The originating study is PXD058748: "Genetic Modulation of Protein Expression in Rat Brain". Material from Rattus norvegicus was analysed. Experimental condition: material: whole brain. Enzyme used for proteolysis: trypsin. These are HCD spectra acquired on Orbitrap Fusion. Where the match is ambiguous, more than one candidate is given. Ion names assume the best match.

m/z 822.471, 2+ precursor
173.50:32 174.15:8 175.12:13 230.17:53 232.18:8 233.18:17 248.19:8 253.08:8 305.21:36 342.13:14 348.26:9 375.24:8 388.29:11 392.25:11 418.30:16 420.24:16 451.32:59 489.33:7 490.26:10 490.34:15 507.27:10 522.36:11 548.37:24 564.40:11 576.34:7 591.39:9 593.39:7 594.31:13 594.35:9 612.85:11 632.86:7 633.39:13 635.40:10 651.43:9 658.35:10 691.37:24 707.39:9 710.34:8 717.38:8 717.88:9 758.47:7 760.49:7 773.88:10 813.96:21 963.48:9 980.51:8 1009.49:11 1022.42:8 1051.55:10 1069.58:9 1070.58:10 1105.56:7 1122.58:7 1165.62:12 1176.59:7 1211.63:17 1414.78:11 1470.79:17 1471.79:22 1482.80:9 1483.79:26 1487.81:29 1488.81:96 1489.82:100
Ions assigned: 451.32: y1 +K[TMTpro]; 522.36: y2 +A; 593.39: y3 +A; 612.85: y9++; 420.24: b1 +[TMTpro]-D; 576.34: b2 +R; 691.37: b3 +D; 980.51: b6 +FAA; 1051.55: b7 +A; 1122.58: b8 +A; 963.48: b6-NH3; 1105.56: b8-NH3; 1176.59: b9-NH3; 392.25: a1; 813.96: precursor-NH3++; 305.21: whole tag
Candidates:
1. [TMTpro]-DRDFAAAAAK[TMTpro]: 99%
Mods: a TMTpro tag on the N-terminus and a TMTpro tag on K10
Explained intensity: 24%
Backbone bonds with an ion: 7 of 9
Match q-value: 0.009
Observed mass: 1642.927 Da
Residues whose order the peaks leave open: F4-A6